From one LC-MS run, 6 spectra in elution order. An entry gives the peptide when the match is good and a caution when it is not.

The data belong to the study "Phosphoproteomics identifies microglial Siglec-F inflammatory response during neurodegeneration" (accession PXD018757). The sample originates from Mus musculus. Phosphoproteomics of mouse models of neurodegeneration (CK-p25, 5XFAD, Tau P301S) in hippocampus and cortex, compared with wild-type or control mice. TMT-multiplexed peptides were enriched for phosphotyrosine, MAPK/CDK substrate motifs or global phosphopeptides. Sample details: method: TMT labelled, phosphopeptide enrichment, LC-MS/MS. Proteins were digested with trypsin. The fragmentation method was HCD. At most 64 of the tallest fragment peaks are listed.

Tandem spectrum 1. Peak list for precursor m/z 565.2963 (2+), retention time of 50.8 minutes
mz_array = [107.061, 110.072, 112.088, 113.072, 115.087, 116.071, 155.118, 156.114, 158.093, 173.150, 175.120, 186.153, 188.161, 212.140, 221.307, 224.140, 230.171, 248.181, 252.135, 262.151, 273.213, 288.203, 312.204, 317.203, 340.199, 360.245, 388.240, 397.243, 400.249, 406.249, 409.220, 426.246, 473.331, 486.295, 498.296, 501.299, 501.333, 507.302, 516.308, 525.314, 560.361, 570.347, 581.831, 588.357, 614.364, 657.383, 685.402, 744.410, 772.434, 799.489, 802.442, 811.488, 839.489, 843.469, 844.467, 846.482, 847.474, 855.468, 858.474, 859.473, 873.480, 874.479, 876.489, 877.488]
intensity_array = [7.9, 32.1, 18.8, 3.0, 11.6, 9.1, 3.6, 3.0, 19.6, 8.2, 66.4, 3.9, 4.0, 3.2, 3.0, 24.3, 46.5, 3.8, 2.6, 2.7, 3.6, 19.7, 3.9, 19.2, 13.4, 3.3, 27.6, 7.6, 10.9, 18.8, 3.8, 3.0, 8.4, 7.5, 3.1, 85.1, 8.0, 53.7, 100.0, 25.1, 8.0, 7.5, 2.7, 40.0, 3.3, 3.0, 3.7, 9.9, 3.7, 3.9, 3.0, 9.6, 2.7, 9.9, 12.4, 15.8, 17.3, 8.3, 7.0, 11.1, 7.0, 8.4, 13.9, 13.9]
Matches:
#1 (tmt)-SALSSS(ph)LR, probability 40%
#2 (tmt)-SALS(ph)SSLR, probability 40%
#3 (tmt)-SALSS(ph)SLR, probability 15%
Source protein: IQ motif and SEC7 domain-containing protein 1 (Iqsec1, Q8R0S2)
Annotated peaks (top candidate):
ion	m/z
y1	175.120
y2	288.203
b1	317.203
b2	388.240
b4	588.357
y1-NH3	158.093
b4-H2O	570.347
b5-H2O	657.383
b6-H3PO4	744.410
a2	360.245
a3	473.331
a4	560.361
p-H3PO4++	516.308
imm. R-NH3	112.088
intact tag	230.171

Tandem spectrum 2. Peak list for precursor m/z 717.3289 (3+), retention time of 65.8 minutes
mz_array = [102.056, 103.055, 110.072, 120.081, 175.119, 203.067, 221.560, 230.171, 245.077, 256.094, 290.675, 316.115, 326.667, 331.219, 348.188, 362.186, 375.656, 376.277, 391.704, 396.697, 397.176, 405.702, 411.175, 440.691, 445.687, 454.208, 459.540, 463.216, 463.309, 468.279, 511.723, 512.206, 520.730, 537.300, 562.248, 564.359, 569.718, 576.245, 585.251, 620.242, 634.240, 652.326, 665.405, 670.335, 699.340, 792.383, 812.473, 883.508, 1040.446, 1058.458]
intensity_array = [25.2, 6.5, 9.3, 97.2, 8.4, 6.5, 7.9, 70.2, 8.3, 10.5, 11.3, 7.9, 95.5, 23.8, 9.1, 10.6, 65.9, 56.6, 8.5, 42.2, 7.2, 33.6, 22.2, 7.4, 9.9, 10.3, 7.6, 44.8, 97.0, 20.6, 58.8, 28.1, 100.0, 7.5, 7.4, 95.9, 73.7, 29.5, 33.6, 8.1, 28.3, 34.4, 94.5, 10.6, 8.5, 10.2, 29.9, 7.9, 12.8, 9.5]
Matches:
#1 (tmt)-THS(ph)DASDDEAFTTSK(tmt), probability 99%
Elemental formula: C81[13C]8H139N20[15N]2O37P | Source protein: Rho GTPase-activating protein 5 (Arhgap5, P97393)
Annotated peaks:
ion	m/z
y1	376.277
y2	463.309
y3	564.359
y4	665.405
y5	812.473
y6	883.508
b1	331.219
b2	468.279
b4++	375.656
b5++	411.175
b7++	512.206
b8++	569.718
b9++	634.240
b3-H3PO4	537.300
b4-H3PO4	652.326
b4-H3PO4++	326.667
b5-H3PO4++	362.186
b6-H3PO4++	405.702
b6-H2O++	445.687
b7-H3PO4++	463.216
b8-H3PO4	1040.446
b8-H3PO4++	520.730
b9-H3PO4++	585.251
internal-SD	203.067
internal-DE	245.077
internal-DEA	316.115
imm. E	102.056
imm. H	110.072
imm. F	120.081
intact tag	230.171

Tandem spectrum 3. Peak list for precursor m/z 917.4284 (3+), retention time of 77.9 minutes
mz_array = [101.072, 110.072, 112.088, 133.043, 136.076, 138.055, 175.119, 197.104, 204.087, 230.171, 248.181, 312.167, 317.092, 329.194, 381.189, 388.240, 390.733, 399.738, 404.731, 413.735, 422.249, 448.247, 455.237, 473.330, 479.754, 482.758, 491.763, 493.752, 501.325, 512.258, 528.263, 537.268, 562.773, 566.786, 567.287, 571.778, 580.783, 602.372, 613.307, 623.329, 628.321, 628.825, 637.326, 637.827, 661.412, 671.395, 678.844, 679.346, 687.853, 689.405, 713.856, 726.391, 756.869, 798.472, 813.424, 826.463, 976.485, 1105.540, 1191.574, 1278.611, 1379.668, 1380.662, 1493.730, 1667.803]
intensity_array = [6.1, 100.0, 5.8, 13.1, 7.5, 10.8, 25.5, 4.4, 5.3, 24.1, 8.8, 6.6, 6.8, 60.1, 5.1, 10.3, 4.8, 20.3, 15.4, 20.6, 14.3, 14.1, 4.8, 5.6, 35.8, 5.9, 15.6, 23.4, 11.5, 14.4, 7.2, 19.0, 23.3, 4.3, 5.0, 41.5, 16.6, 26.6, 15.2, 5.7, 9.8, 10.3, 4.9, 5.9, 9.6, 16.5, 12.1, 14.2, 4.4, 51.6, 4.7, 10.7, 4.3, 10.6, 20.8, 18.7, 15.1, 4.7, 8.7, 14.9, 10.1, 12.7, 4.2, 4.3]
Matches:
#1 (tmt)-GTLTSHC(cam)SSLTSSQYSLTGGS(ph)PGR, probability 99%
Elemental formula: C107[13C]4H182N32[15N]O44PS | Source protein: Leucine rich adaptor protein 1 (Lurap1, Q9D6I9)
Annotated peaks:
ion	m/z
y1	175.119
y3	329.194
b2	388.240
b3	501.325
b4	602.372
b5	689.405
b6	826.463
b6++	413.735
b7++	493.752
b8++	537.268
b9++	580.783
b10++	637.326
b11++	687.853
y3-NH3	312.167
y5-H3PO4	455.237
y6-H3PO4	512.258
y7-H3PO4	613.307
y8-H3PO4	726.391
y9-H3PO4	813.424
y10-H3PO4	976.485
y12-H3PO4	1191.574
y13-H3PO4	1278.611
y14-H3PO4	1379.668
b5-H2O	671.395
b6-H2O++	404.731
b8-H2O++	528.263
b9-H2O++	571.778
b10-H2O++	628.321
b11-H2O++	678.844
a3	473.330
a5	661.412
a6	798.472
imm. Q	101.072
imm. H	110.072
imm. R-NH3	112.088
imm. C(cam)	133.043
imm. Y	136.076
intact tag	230.171
b10-H2O++ M+1	628.825
b10++ M+1	637.827
b11-H2O++ M+1	679.346
y14-H3PO4 M+1	1380.662

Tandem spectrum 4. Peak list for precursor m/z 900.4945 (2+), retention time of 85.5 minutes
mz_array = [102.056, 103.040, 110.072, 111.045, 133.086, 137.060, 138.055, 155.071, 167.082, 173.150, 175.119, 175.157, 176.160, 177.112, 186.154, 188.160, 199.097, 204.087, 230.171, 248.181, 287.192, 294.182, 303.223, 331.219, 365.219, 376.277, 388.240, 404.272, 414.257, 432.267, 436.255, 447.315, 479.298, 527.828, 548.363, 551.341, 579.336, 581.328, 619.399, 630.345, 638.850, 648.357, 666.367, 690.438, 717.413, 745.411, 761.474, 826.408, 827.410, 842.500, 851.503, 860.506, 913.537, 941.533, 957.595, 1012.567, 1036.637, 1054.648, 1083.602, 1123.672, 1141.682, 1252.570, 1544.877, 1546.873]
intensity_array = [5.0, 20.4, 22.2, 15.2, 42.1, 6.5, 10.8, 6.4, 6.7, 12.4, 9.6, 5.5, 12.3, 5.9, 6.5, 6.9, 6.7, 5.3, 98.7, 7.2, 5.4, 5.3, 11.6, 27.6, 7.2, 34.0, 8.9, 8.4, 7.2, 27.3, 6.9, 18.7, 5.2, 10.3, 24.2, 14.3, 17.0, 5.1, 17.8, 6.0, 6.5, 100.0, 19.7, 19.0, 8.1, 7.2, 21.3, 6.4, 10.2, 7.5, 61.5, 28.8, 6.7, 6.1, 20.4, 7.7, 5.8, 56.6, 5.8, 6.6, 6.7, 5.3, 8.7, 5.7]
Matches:
#1 (tmt)-TTFS(ph)PPVAAATAK(tmt), probability 99%
Elemental formula: C73[13C]8H133N16[15N]2O25P | Source protein: Rap1 GTPase-activating protein 2 (Rap1gap2, Q5SVL6)
Annotated peaks:
ion	m/z
y1	376.277
y2	447.315
y3	548.363
y4	619.399
y5	690.438
y6	761.474
y8	957.595
y8++	479.298
y9	1054.648
y9++	527.828
b1	331.219
b2	432.267
b3	579.336
y9-H2O	1036.637
y10-H3PO4	1123.672
b2-H2O	414.257
b4-H3PO4	648.357
b5-H3PO4	745.411
b7-H3PO4	941.533
b8-H3PO4	1012.567
b9-H3PO4	1083.602
a1	303.223
a2	404.272
a3	551.341
p-H3PO4++	851.503
internal-PPV	294.182
internal-PPVA	365.219
internal-PPVAA	436.255
intact tag	230.171

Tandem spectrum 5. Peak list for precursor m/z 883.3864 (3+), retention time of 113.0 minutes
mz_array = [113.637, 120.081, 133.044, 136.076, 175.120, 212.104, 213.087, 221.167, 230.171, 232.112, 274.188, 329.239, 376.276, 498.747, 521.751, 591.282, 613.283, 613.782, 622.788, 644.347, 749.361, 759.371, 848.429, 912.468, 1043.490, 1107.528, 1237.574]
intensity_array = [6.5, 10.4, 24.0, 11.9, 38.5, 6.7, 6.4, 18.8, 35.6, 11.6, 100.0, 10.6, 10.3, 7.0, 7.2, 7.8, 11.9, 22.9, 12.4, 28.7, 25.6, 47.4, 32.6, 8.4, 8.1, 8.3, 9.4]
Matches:
#1 (tmt)-VAEDDVS(ph)DNSAEC(cam)VVC(cam)LSDVR, probability 75%
#2 (tmt)-VAEDDVSDNS(ph)AEC(cam)VVC(cam)LSDVR, probability 10%
Source protein: E3 ubiquitin ligase Rnf157 (Rnf157, Q3TEL6)
Annotated peaks (top candidate):
ion	m/z
y1	175.120
y2	274.188
y6	749.361
y7	848.429
y9	1107.528
b1	329.239
b4	644.347
b5	759.371
imm. C(cam)	133.044
intact tag	230.171

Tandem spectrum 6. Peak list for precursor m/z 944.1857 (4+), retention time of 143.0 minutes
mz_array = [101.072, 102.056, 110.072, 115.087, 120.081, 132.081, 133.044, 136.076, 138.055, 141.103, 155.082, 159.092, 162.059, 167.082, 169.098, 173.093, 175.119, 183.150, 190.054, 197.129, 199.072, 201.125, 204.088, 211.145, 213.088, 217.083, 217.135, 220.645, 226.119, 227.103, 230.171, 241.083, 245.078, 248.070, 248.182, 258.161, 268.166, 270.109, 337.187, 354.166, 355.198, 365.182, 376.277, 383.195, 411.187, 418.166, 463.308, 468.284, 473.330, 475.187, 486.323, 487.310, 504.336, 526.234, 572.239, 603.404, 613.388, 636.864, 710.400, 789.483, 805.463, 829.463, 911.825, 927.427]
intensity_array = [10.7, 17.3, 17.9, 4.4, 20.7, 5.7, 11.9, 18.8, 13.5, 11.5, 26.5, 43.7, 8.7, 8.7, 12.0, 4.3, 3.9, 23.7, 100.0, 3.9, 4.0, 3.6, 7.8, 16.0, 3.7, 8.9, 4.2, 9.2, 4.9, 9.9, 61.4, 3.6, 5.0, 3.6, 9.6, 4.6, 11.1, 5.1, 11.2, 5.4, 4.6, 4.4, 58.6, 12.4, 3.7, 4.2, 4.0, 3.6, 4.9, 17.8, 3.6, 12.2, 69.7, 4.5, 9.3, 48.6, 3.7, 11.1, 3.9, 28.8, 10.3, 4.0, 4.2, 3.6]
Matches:
#1 (ac)-M(ox)LDGPLFSEGPDS(ph)PRELQDEESGSC(cam)LWVQK(tmt), probability 45%
#2 (ac)-M(ox)LDGPLFS(ph)EGPDSPRELQDEESGSC(cam)LWVQK(tmt), probability 15%
#3 (ac)-M(ox)LDGPLFSEGPDSPRELQDEESGS(ph)C(cam)LWVQK(tmt), probability 15%
#4 (ac)-M(ox)LDGPLFSEGPDSPRELQDEES(ph)GSC(cam)LWVQK(tmt), probability 10%
Source protein: Dendrin (Ddn, Q80TS7)
Annotated peaks (top candidate):
ion	m/z
y1	376.277
y2	504.336
y3	603.404
y4	789.483
b1	190.054
b3	418.166
b4	475.187
b5	572.239
y2-H2O	486.323
y2-NH3	487.310
b3-CH4SO	354.166
b4-CH4SO	411.187
a1	162.059
internal-GP	155.082
internal-PL-CO	183.150
internal-SE-H2O	199.072
internal-PL	211.145
internal-PD	213.088
internal-SE	217.083
internal-DE	245.078
internal-SC(cam)	248.070
internal-GPL	268.166
internal-DGP	270.109
internal-LDGP	383.195
imm. Q	101.072
imm. E	102.056
imm. F	120.081
imm. C(cam)	133.044
imm. W	159.092
intact tag	230.171